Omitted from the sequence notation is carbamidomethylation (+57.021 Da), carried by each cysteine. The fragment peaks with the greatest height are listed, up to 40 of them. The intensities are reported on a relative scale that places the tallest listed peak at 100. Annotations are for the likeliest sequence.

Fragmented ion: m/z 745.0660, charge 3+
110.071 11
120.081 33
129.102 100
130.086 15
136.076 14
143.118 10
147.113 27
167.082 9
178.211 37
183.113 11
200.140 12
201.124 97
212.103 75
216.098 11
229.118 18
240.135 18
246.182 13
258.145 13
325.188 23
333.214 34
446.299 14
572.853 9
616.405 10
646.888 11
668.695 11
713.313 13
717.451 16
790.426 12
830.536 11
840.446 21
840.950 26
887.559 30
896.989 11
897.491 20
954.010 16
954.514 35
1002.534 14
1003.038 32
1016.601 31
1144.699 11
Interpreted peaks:
- 147.113: y_1 +K
- 246.182: y_2 +V
- 333.214: y_3 +S
- 446.299: y_4 +I
- 616.405: y_6 +AV
- 717.451: y_7 +T
- 830.536: y_8 +L
- 887.559: y_9 +G
- 1016.601: y_10 +E
- 1144.699: y_11 +K
- 572.853: y_11^2
- 840.446: y_16^2
- 896.989: y_17^2 +L
- 954.010: y_18^2 +N
- 1002.534: y_19^2 +P
- 668.695: y_19^3
- 229.118: b_2 +DI
- 129.102: y_1-H2O
- 130.086: y_1-NH3
- 201.124: a_2
- 212.103: int(PN)
- 240.135: int(KE-H2O)
- 258.145: int(KE)
- 325.188: int(IPN)
- 120.081: imm F
- 840.950: y_16^2 M+1
- 897.491: y_17^2 M+1
- 954.514: y_18^2 M+1
- 1003.038: y_19^2 M+1
Rank 1: DIPNLTGDDFKEGLTAVISVK selected as M+1, good
Mods: none
Formula: C99H162N24O34
Intensity explained: 84%
Stretches of unproven order: D1-I2, T6-F10, A16-V17

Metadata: The sample under study is from Borreliella burgdorferi. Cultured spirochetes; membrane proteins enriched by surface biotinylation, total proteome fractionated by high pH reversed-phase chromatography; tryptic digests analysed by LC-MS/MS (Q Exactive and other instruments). Sample conditions: run type: fraction series; strain: B31-5A4; extract: total proteome, high pH reversed-phase fractionation; fraction: fraction 6.